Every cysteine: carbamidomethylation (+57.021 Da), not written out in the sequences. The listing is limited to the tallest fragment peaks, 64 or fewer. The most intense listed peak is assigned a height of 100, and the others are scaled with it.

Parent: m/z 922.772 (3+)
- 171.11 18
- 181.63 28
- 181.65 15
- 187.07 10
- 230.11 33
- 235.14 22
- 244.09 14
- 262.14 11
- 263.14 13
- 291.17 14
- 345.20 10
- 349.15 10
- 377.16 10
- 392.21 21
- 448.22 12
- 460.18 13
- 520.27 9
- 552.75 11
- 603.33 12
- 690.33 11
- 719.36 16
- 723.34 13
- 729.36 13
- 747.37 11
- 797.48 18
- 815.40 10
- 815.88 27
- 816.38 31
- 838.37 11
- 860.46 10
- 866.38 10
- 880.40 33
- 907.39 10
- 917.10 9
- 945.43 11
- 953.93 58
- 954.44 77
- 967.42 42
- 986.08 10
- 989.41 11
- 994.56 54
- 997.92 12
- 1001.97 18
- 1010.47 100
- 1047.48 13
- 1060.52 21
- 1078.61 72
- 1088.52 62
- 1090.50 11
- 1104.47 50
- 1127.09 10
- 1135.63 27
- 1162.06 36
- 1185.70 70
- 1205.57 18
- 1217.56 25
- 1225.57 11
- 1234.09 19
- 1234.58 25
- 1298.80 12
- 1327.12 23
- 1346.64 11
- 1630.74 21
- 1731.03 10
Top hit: IGEGSFGVIFEGENILHSCQ[+0.9840]AQTGSK [60%] / IGEGSFGVIFEGENILHSCQAQ[+0.9840]TGSK [5%]
Localization is not certain.
Assigned peaks for the leading candidate:
y18^2	1010.47
y17^2 iso1	954.44
b20^2	1088.52
y17^2	953.93
y10	1104.47
y9	967.42
y21^2	1162.06
internal QT	230.11
y8	880.40
y15^2 iso1	816.38
y15^2	815.88
y11	1217.56
y25^2	1327.12
y15	1630.74
y4	392.21
y23^2	1234.09
y18-NH3^2	1001.97
b2	171.11
y22^2	1205.57
internal EN	244.09
y3	291.17
b8-H2O	729.36
b8	747.37
y10^2	552.75
y23-NH3^2	1225.57
y17-NH3^2	945.43
b9	860.46
internal GSFG	349.15
internal GE	187.07
y5	520.27
parent-NH3^3	917.10

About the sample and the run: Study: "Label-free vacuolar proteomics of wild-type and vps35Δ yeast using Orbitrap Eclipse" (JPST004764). The analysed material came from Saccharomyces cerevisiae. Sample conditions: strain: BY4741; material: isolated vacuoles; genotype: vps35 deletion; time: stationary phase. Proteins were subjected to digestion with trypsin. These are HCD spectra acquired on Orbitrap Eclipse.